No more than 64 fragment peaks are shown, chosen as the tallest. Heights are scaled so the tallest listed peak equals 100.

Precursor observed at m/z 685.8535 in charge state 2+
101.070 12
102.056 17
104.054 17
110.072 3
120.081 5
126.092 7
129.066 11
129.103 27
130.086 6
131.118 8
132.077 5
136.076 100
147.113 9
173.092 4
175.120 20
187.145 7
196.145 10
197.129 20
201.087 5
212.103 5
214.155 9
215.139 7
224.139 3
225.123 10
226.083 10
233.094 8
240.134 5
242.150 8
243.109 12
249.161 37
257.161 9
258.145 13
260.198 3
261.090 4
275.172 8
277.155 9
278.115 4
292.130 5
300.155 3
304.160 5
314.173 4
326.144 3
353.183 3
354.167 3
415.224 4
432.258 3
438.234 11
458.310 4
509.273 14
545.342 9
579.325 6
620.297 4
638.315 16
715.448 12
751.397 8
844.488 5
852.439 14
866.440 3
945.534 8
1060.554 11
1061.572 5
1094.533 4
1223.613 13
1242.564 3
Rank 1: IYNQTIEAYQK
Estimated confidence: firm
Calculated mass: 1369.6878 Da; Precursor mass error: +3.4 ppm; Matched intensity: 50%; Backbone bonds with an ion: 8 of 10; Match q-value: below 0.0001; Source protein: Outer membrane protein assembly factor BamD (bamD, A0A0B7GQF7); Position in protein: 208-218; Neutral mass: 1369.692 Da
Identified fragments:
147.113,y1
275.172,y2
438.234,y3
509.273,y4
638.315,y5
751.397,y6
852.439,y7
1094.533,y9
277.155,b2
620.297,b5
129.103,y1-18
130.086,y1-17
257.161,y2-18
258.145,y2-17
249.161,a2
314.173,IEA internal
101.070,imm. Q
102.056,imm. E
136.076,imm. Y

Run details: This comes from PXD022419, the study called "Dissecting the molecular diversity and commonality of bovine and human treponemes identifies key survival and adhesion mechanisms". Conditions of this sample: material: cell pellet. Enzyme used for proteolysis: trypsin. Analysis was carried out on Q Exactive.